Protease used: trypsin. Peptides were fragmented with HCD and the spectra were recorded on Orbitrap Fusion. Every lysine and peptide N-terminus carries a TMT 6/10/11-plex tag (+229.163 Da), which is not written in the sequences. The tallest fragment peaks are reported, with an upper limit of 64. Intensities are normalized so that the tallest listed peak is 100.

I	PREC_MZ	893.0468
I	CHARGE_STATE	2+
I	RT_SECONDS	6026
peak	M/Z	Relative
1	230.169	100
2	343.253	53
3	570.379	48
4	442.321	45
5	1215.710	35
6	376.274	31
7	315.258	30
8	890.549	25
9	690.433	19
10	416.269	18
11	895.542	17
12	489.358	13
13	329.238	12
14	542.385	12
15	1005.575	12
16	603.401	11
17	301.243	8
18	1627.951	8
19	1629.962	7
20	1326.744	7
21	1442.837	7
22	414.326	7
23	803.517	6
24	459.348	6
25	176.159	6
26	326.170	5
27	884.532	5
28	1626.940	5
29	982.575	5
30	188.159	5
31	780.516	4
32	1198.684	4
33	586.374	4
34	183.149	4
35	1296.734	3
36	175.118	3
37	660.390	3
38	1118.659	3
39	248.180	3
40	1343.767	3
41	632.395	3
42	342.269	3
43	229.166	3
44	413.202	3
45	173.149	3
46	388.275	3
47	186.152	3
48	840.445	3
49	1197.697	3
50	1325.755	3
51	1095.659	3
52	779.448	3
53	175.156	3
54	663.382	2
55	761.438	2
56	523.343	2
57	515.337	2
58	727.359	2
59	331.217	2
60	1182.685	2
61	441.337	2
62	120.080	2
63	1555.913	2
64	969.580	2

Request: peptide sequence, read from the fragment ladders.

A neutral mass of 1784.079 Da follows from the precursor at m/z 893.0468 with charge 2+.

Starting from water plus a proton (19.018), the y series reads from the C-terminus:
y1 376.274: +357.256 = K(+229.16)
y2 489.358: +113.084 = L/I
y3 603.401: +114.043 = N
y4 690.433: +87.032 = S
y5 803.517: +113.084 = L/I
y6 890.549: +87.032 = S
y7 1005.575: +115.026 = D
y8 1118.659: +113.084 = L/I
y9 1215.710: +97.051 = P
y10 1343.767: +128.057 = Q
y11 1442.837: +99.070 = V
The gap from the last y ion to the whole peptide (MH+) is 342.25, which corresponds to L/I with the terminal +229.16

b series read N-terminus first; origin at a proton (1.007):
b1 343.253: +342.246 = L/I with the terminal +229.16
b2 442.321: +99.068 = V
b3 570.379: +128.058 = Q
b5 780.516: +210.137 = maybe L/I + P; order not shown
b6 895.542: +115.026 = D
b7 982.575: +87.033 = S
b8 1095.659: +113.084 = L/I
b9 1182.685: +87.026 = S
b10 1296.734: +114.049 = N
MH+ minus water minus the last b ion: 470.34 = maybe K(+229.16) + L/I; order not shown

Answer: the peptide is IVQPIDSLSNLK, with calculated mass 1784.081 Da. Caveat: nothing in these steps tells L from I.

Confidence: firm
Matched peaks: 230.169 is cleaved tag, 315.258 is a1, 326.170 is internal PID, 343.253 is b1, 376.274 is y1, 413.202 is internal PIDS, 414.326 is a2, 442.321 is b2, 489.358 is y2, 542.385 is a3, 570.379 is b3, 586.374 is y3-NH3, 603.401 is y3, 663.382 is y10-H2O^2, 690.433 is y4, 780.516 is b5, 803.517 is y5, 884.532 is p-NH3^2, 890.549 is y6, 895.542 is b6, 982.575 is b7, 1005.575 is y7, 1095.659 is b8, 1118.659 is y8, 1182.685 is b9, 1197.697 is y9-H2O, 1198.684 is y9-NH3, 1215.710 is y9, 1296.734 is b10, 1325.755 is y10-H2O, 1326.744 is y10-NH3, 1343.767 is y10, 1442.837 is y11